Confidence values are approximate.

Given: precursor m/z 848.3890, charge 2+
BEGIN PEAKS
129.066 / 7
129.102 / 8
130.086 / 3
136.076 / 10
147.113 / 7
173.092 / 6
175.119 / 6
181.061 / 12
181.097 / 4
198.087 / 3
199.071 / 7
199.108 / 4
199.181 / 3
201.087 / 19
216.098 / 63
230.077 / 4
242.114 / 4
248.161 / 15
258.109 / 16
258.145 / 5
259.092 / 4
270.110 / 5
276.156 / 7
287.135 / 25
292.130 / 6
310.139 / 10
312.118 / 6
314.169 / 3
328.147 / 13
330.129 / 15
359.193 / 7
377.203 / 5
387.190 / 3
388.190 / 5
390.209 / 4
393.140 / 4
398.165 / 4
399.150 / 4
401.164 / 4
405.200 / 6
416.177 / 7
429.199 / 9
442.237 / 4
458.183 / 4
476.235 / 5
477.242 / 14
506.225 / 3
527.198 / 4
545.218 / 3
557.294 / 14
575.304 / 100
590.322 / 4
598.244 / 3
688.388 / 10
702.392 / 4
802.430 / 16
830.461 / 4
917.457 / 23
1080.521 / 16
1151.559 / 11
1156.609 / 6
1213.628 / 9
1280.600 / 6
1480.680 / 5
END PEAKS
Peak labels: y1 +K = 147.11; y2 +T = 248.16; y3 +E = 377.20; y5 +PT = 575.30; y6 +I = 688.39; y7 +N = 802.43; y8 +N[Deamidated] = 917.46; y9 +Y = 1080.52; y10 +A = 1151.56; y11 +E = 1280.60; y13 +AE = 1480.68; b2 +SQ = 216.10; b3 +A = 287.14; b4 +E = 416.18; b5 +E = 545.22; y1-H2O = 129.10; y1-NH3 = 130.09; y3-H2O = 359.19; y5-H2O = 557.29; b2-H2O = 198.09; b2-NH3 = 199.07; b3-NH3 = 270.11; b4-H2O = 398.17; b4-NH3 = 399.15; b6-H2O = 598.24; internal AE-CO = 173.09; internal PT-H2O = 181.10; internal PT = 199.11; internal AE = 201.09; internal N[Deamidated]N = 230.08; internal EE = 259.09; internal AEE-H2O = 312.12; internal AEE = 330.13; internal YN[Deamidated]N = 393.14; internal AEEA = 401.16; internal PTET = 429.20; internal YN[Deamidated]NI = 506.23; Y immonium = 136.08
Sequences that fit:
1. SQAEEAYN[Deamidated]NIPTETK [secure, 98%]
Modifications: deamidation on N8; Elemental formula: C71H110N18O30; Backbone bonds with an ion: 12 of 14; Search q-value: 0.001

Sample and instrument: Species listed for the study: Spodoptera frugiperda and Trichoplusia ni. Recorded for this sample: strain: Sf21; material: cells; extract: tryptic peptides, high pH reversed-phase prefractionated; method: MaxQuant Andromeda peak list, HCD FTMS. Digestion was done with trypsin. Charge deconvolution was applied to those fragments whose charge was readable.